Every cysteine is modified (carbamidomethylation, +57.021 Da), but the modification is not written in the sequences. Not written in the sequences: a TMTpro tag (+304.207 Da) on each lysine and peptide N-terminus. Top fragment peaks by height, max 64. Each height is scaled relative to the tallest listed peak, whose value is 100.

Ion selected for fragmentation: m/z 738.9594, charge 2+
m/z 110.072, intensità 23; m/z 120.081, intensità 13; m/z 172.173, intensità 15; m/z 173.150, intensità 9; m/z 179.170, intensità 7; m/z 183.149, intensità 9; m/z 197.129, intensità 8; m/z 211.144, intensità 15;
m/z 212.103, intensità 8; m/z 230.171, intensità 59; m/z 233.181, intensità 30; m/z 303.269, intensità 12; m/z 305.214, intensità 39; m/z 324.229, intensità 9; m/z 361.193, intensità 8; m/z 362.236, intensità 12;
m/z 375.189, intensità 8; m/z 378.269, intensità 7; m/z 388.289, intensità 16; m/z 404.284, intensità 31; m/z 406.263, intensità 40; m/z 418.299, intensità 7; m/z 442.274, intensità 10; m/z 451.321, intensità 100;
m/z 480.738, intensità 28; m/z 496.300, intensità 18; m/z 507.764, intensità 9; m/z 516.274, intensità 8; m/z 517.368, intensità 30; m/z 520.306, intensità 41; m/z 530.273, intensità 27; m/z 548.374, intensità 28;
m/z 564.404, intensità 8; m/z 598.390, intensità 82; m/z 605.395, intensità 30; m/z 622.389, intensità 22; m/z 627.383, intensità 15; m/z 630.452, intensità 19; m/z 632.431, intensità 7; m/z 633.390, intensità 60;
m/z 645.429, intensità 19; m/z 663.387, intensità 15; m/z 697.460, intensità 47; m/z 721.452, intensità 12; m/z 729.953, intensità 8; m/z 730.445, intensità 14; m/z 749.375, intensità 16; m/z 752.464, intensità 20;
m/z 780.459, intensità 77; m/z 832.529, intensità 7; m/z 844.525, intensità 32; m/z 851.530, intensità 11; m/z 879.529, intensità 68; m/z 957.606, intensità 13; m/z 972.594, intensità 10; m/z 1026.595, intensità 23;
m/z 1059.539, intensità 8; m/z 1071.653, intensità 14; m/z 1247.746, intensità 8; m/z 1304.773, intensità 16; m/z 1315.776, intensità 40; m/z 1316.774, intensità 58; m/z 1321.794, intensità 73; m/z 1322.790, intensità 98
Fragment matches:
- y1, 451.321
- y2, 598.390
- y3, 697.460
- y4, 844.525
- y5, 957.606
- y6, 1071.653
- b1, 406.263
- b2, 520.306
- b3, 633.390
- b4, 780.459
- b5, 879.529
- b6, 1026.595
- a1, 378.269
- a3, 605.395
- a4, 752.464
- a5, 851.530
- prec-H2O 2+, 729.953
- prec-NH3 2+, 730.445
- Imm-F, 120.081
- whole tag, 305.214
Ranking:
- TNIFVFK [tentative]
- TNLFVFK [doubtful]
These differ only by I and L, which have the same mass.
Neutral mass: 1475.904 Da

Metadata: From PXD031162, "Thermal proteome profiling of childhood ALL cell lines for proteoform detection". The sample analysed here came from Homo sapiens. Sample details: material: cells; health: childhood B cell precursor acute lymphoblastic leukemia; extract: soluble protein after heat treatment; fraction: 57. The peptides come from proteins digested with trypsin. Tandem mass spectra were obtained on Q Exactive HF by means of HCD fragmentation.